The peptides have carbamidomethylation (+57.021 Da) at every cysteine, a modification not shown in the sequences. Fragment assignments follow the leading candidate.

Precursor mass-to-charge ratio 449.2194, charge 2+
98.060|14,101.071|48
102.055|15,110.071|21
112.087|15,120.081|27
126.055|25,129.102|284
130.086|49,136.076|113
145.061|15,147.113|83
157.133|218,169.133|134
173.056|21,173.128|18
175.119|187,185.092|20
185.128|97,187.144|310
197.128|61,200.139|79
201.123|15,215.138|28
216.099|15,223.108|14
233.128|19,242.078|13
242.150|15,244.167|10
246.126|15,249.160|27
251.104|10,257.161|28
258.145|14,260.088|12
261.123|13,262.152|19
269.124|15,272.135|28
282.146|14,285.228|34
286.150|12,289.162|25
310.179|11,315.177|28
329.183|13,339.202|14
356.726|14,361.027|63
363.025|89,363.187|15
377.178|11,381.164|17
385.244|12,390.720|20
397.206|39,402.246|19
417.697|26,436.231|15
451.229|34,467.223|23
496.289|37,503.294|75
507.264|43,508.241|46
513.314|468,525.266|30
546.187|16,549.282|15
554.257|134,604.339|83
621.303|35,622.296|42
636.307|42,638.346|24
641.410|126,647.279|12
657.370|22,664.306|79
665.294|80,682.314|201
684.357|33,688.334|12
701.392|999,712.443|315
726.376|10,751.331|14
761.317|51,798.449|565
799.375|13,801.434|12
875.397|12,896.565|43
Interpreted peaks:
m/z 147.11: y1
m/z 310.18: y2
m/z 397.21: y3
m/z 525.27: y4
m/z 638.35: y5
m/z 173.06: b2
m/z 260.09: b3
m/z 751.33: b7
m/z 129.10: y1-H2O
m/z 130.09: y1-NH3
m/z 508.24: y4-NH3
m/z 242.08: b3-H2O
m/z 145.06: a2
m/z 101.07: immonium Q
m/z 136.08: immonium Y
Peptide candidates:
1. DGSLQSYK [fairly confident, 90%]
Elemental formula: C38H60N10O15
Calculated mass: 896.4240 Da
Precursor mass error: +0.3 ppm
Explained intensity: 13%
Backbone bonds with an ion: 6 of 7
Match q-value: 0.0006
From protein: AAA+ ATPase domain-containing protein (g.17848, A0A1B6FB23)
Measured neutral mass: 896.424 Da

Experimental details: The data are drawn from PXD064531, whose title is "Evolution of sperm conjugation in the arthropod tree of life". Conditions of this sample: organism: Cuerna striata; material: spermatostyles (pooled from several males); extract: SDS-PAGE gel slice, in-gel tryptic digest; fraction: gel slice 2. Digestion enzyme: trypsin. The spectra were recorded on Orbitrap Fusion Lumos.